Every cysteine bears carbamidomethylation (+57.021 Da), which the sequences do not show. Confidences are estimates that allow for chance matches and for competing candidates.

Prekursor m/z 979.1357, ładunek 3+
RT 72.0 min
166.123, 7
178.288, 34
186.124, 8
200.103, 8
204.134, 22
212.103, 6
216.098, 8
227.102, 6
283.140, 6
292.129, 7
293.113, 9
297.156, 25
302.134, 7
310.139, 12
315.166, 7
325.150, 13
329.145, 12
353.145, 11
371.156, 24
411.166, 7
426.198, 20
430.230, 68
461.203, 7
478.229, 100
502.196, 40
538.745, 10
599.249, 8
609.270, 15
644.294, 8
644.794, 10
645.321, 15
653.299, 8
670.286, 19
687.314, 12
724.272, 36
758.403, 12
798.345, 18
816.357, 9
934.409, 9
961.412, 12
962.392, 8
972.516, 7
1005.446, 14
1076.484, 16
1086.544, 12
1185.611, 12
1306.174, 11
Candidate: CPDHDVPLAAQTVSQMVDNVLSQPEGK (very likely)
PTMs: only the fixed ones
Formula: C123H199N35O44S2
Precursor mass error: +0.0 ppm
Explained intensity: 38%
From protein: UvrABC system protein A (uvrA, Q8X5U9)
Protein positions: 120-146
Labelled peaks:
204.134: y2 +GK
430.230: y4 +PE
645.321: y6 +SQ
758.403: y7 +L
1086.544: y10 +DNV
1185.611: y11 +V
724.272: b6
411.166: b7++ +P
934.409: b8 +L
1005.446: b9 +A
1076.484: b10 +A
538.745: b10++
653.299: b12++ +QT
186.124: y2-H2O
315.166: y3-H2O
644.294: b12-H2O++
329.145: internal VDN
644.794: b12-H2O++ 13C

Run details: The material is from Escherichia coli. The study develops and validates false-discovery-rate estimation for protein-protein interactions identified by crosslinking mass spectrometry in E. coli. In this dataset, complexes affinity-purified from E. coli K12 strains with endogenously SPA-tagged RpoB, NusG or YacL were crosslinked with the photoactivatable crosslinker sulfo-SDA. Crosslinked peptides were separated by size exclusion and acquired per fraction in duplicate injections to map the binding site of YacL on RNA polymerase. Sample details: run type: fraction series; strain: K12; material: affinity pull-down eluate from cell lysate; genotype: SPA-tagged yacL; treatment: anti-FLAG pull-down, bait YacL; extract: sulfo-SDA crosslinked tryptic peptides, peptide size exclusion fraction; fraction: SEC fraction 08. The protease here was trypsin. Spectrometer: Orbitrap Fusion Lumos.